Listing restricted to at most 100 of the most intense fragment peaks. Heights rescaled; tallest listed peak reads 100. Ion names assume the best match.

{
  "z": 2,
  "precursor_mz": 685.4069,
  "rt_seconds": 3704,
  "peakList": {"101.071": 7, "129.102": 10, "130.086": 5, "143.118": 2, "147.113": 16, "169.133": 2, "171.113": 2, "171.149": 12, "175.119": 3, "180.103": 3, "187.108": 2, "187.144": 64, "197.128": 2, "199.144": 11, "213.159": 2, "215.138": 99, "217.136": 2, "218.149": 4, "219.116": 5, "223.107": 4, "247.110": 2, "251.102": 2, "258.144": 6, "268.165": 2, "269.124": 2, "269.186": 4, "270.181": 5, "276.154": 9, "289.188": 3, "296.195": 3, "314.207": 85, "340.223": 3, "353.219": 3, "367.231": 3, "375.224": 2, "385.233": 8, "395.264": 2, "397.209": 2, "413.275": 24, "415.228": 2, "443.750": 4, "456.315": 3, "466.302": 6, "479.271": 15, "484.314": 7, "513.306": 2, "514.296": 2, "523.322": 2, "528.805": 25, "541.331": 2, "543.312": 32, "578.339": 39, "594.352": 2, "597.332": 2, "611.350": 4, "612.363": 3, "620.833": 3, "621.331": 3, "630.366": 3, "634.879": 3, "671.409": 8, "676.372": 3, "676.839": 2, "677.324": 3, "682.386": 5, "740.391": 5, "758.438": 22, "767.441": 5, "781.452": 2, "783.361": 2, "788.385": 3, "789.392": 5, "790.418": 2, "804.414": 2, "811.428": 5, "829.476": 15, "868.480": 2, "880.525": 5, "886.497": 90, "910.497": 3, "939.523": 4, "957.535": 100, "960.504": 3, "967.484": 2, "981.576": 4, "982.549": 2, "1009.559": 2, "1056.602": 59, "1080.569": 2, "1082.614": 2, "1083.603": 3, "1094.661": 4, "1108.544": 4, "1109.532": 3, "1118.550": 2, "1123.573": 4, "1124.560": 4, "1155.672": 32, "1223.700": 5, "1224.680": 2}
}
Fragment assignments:
147.11 y1 +K
276.15 y2 +E
375.22 y3 +V
543.31 y5 +PA
671.41 y6 +K
758.44 y7 +S
829.48 y8 +A
886.50 y9 +G
443.75 y9^2
957.54 y10 +A
479.27 y10^2
1056.60 y11 +V
528.81 y11^2
1155.67 y12 +V
578.34 y12^2
634.88 y13^2 +I
215.14 b2 +TI
314.21 b3 +V
413.28 b4 +V
484.31 b5 +A
541.33 b6 +G
1094.66 b12
1223.70 b13 +E
129.10 y1-H2O
130.09 y1-NH3
258.14 y2-H2O
868.48 y9-H2O
939.52 y10-H2O
197.13 b2-H2O
296.20 b3-H2O
395.26 b4-H2O
466.30 b5-H2O
523.32 b6-H2O
187.14 a2
456.32 a5
143.12 int(VA-CO)
171.11 int(VA)
171.15 int(VV-CO)
199.14 int(VV)
213.16 int(IV)
268.17 int(PAV)
270.18 int(VVA)
397.21 int(PAVE)
Shortlist:
#1 TIVVAGASKPAVEK - almost certain, 99%
Modifications: none; Molecular formula: C61H108N16O19; Calculated monoisotopic mass: 1368.7977 Da; Intensity explained: 82%; Cleavages seen: 12 of 13; Observed mass: 1368.799 Da; Peptide ends: one end was not made by the enzyme; Order not fixed by the main ion series: P10-A11

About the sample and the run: The protease used was trypsin. Measured on Orbitrap Exploris 480 (HCD).